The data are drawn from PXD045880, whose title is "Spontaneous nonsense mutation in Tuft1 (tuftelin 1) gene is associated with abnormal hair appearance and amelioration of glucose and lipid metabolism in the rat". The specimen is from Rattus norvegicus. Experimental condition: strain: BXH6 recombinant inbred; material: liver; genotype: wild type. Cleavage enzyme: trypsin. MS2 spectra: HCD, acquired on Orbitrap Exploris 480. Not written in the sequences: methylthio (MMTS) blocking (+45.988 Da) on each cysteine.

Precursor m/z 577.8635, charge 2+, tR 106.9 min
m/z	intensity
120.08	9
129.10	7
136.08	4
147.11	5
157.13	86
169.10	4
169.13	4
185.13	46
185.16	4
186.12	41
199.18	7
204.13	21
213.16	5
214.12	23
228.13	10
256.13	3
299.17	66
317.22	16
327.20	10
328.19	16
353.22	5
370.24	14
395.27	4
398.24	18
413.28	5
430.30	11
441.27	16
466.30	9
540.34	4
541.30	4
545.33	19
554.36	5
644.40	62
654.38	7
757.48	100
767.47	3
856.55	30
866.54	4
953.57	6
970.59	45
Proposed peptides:
* ALNVIVDLLGK, probability 99%
PTMs: none; Molecular formula: C53H95N13O15; Monoisotopic mass: 1153.7071 Da; Protein match: Secernin 3 (Scrn3, A0A0G2K189); Position in protein: 126-136; Order taken from the database: A1-L2
Annotated peaks: 757.48 = y_7, 157.13 = a_2, 299.17 = b_3, 644.40 = y_6, 185.13 = b_2, 970.59 = y_9, 186.12 = y_2-H2O, 856.55 = y_8, 214.12 = int. NV, 204.13 = y_2, 545.33 = y_5, 398.24 = b_4, 441.27 = int. IVDL, 328.19 = int. IVD, 317.22 = y_3, 370.24 = a_4, 430.30 = y_4, 228.13 = int. LN, 327.20 = int. LNV, 129.10 = y_1-H2O, 953.57 = y_9-NH3, 413.28 = y_4-NH3, 147.11 = y_1, 213.16 = int. VI, 185.16 = int. VI-CO